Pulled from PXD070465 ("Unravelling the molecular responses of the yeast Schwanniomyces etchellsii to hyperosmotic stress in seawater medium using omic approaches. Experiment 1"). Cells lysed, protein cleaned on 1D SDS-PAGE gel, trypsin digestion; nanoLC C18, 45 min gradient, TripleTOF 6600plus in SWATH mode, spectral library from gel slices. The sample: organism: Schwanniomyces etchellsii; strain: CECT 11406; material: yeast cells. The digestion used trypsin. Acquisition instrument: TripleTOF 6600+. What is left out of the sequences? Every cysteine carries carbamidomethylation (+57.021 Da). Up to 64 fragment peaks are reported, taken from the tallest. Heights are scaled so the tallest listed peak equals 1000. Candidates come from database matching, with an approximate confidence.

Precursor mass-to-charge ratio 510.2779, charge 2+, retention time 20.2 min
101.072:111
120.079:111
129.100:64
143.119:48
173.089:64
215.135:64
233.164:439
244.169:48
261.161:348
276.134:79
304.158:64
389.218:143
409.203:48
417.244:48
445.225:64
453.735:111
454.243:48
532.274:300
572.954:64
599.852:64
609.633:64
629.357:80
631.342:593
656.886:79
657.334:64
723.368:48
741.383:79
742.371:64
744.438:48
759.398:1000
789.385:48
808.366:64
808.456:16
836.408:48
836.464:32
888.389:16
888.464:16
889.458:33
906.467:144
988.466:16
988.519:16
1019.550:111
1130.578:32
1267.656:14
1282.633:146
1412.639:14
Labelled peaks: 759.40 y6 | 631.34 y5 | 233.16 a2 | 261.16 b2 | 532.27 y4 | 906.47 y7 | 389.22 b3 | 101.07 Imm-Q | 120.08 Imm-F | 453.74 y7++ | 1019.55 p | 276.13 int(FQ) | 741.38 y6-H2O | 304.16 y2 | 445.23 y7-NH3++ | 742.37 y6-NH3 | 417.24 y3 | 889.46 y7-NH3 | 888.46 y7-H2O
Possible peptides:
1) IFQVDIER - almost certain
Mods: none; Share of listed intensity explained: 74%; Cleavages seen: 6 of 7; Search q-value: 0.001; Observed mass: 1018.541 Da; Order not fixed by the main ion series: E7-R8